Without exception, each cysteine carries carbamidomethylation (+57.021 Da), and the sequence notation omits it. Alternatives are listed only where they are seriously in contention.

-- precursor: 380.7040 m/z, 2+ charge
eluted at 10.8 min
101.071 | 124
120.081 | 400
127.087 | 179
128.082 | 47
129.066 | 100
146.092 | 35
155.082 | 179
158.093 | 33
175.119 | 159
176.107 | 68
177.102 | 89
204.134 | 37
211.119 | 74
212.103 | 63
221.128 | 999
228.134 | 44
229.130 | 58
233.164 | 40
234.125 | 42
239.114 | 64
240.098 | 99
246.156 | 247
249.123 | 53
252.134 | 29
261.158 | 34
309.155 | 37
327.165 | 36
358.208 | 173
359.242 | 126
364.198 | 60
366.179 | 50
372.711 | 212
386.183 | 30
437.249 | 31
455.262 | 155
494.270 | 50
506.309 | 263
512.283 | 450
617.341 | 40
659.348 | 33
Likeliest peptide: TFGPPGGK
ID confidence: very strong
Modified residues: none
Theoretical neutral mass: 759.3915 Da
Precursor mass error: +2.5 ppm
Share of listed intensity explained: 57%
Bonds covered: 6 of 7
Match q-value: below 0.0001
Peak annotations: {"120.081": "imm F", "127.087": "internal GP-CO", "155.082": "internal GP", "204.134": "y2+", "212.103": "internal PGG", "221.128": "a2+", "228.134": "y5++", "249.123": "b2+", "252.134": "internal GPP", "261.158": "y3+", "309.155": "internal GPPG", "358.208": "y4+", "455.262": "y5+", "512.283": "y6+", "659.348": "y7+"}

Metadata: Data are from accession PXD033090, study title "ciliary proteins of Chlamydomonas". Material from Chlamydomonas reinhardtii was analysed. The sample: strain: 21gr (CC-1690, mt+); genotype: wild type; material: cilia. Digestion was done with trypsin. For these measurements the instrument was Q Exactive HF and fragmentation was done by HCD.